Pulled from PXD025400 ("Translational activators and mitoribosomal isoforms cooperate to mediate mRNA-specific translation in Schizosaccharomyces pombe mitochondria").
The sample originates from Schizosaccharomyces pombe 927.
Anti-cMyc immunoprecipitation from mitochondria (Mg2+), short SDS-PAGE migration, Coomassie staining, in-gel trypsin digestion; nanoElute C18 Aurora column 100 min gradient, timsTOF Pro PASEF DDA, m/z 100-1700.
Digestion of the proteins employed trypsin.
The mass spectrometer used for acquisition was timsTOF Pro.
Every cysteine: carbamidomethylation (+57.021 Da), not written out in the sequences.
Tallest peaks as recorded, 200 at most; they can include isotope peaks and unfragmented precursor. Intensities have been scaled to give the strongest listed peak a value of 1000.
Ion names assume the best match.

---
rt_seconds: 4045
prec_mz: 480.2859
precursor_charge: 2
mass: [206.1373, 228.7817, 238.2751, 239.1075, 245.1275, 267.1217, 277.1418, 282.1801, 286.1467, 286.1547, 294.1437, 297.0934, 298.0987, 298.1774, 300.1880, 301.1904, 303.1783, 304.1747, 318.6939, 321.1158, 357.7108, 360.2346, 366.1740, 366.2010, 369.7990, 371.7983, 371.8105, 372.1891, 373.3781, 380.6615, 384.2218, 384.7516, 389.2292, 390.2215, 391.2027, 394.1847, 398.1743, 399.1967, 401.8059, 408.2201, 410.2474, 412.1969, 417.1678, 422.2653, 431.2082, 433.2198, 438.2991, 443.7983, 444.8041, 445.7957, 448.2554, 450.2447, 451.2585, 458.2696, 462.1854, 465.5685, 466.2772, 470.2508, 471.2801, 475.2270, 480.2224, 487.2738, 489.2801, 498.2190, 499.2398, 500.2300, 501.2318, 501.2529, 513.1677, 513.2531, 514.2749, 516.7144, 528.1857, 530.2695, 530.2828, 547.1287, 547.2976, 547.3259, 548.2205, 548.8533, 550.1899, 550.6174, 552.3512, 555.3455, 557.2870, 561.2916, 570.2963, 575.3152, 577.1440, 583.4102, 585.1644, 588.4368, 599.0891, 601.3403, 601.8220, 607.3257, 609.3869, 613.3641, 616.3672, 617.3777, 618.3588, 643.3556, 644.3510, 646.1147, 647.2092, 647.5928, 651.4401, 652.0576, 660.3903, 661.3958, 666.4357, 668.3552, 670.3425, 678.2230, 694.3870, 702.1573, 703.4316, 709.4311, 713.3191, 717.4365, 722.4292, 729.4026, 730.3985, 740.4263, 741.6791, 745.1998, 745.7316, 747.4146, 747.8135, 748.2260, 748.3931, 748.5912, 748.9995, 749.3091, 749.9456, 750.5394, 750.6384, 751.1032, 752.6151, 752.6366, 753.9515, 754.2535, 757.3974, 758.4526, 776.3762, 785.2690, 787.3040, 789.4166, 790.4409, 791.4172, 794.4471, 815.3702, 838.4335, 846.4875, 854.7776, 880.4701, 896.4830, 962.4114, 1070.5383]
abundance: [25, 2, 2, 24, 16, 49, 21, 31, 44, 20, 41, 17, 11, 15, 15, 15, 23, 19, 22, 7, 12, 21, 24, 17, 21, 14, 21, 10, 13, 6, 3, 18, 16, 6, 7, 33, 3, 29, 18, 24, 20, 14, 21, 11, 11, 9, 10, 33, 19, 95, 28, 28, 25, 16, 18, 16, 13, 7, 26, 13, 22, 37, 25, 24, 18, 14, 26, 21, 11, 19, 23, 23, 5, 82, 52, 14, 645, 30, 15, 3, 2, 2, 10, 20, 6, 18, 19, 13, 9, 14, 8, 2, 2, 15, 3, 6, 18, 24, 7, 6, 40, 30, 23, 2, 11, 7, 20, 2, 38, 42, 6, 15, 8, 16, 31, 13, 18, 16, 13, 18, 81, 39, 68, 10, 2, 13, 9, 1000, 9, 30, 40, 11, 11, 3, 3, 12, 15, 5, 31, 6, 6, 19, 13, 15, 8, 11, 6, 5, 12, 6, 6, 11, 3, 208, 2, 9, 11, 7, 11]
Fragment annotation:
303.18,y2
450.24,y3
547.30,y4
660.39,y5
747.41,y6
846.49,y7
300.19,b3
286.15,y2-NH3
433.22,y3-NH3
530.27,y4-NH3
643.36,y5-NH3
729.40,y6-H2O
730.40,y6-NH3
282.18,b3-H2O
471.28,precursor-H2O^2+
245.13,internal PF
298.18,internal SLP
Assignment: LVSLPFQR
Estimated probability: 99%
Runners-up: -
Modified residues: none | Formula: C45H74N12O11 | Monoisotopic mass: 958.5600 Da | Precursor mass error: -2.9 ppm | Intensity explained: 50% | Neutral mass: 958.557 Da